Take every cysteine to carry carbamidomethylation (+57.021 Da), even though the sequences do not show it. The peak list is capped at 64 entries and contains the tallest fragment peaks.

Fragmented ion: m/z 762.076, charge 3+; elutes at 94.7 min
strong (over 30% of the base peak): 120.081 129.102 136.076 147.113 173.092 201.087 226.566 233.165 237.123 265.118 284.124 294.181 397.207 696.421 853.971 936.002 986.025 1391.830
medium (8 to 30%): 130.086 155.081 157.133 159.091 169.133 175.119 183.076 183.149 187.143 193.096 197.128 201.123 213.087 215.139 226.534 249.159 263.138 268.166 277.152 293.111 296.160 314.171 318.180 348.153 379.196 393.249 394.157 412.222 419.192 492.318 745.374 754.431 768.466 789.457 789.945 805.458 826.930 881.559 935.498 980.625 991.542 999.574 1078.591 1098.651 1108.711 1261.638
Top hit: EAITYEADPADKVIYIVVFK (confidence 99%)
Theoretical neutral mass: 2283.2039 Da
Bond coverage: 14 of 19
Protein's organism: Fervidobacterium pennivorans
Neutral mass: 2283.206 Da
Specificity: one end was not made by the enzyme
Fragment ions: 147.113 y1 +K | 294.181 y2 +F | 393.249 y3 +V | 197.128 y3(2+) | 492.318 y4 +V | 768.466 y6 +YI | 881.559 y7 +I | 980.625 y8 +V | 1108.711 y9 +K | 1391.830 y12 +PAD | 696.421 y12(2+) | 789.457 y14(2+) +AD | 853.971 y15(2+) +E | 935.498 y16(2+) +Y | 986.025 y17(2+) +T | 201.087 b2 +EA | 314.171 b3 +I | 129.102 y1-18 | 130.086 y1-17 | 277.152 y2-17 | 183.076 b2-18 | 296.160 b3-18 | 397.207 b4-18 | 173.092 a2 | 187.143 internal IT-28 | 213.087 internal DP | 215.139 internal IT | 237.123 internal TY-28 | 265.118 internal TY | 284.124 internal ADP | 293.111 internal YE | 412.222 internal PADK | 120.081 imm. F | 136.076 imm. Y | 936.002 y16(2+) iso1

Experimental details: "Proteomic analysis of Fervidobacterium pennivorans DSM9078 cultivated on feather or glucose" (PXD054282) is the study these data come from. The biological material was derived from Fervidobacterium pennivorans DSM 9078. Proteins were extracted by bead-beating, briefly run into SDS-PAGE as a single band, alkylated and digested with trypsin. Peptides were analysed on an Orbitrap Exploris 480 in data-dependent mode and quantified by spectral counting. Experimental condition: strain: DSM 9078; genome: CP003260. The sample was digested using trypsin. The peptides were measured on Orbitrap Exploris 480.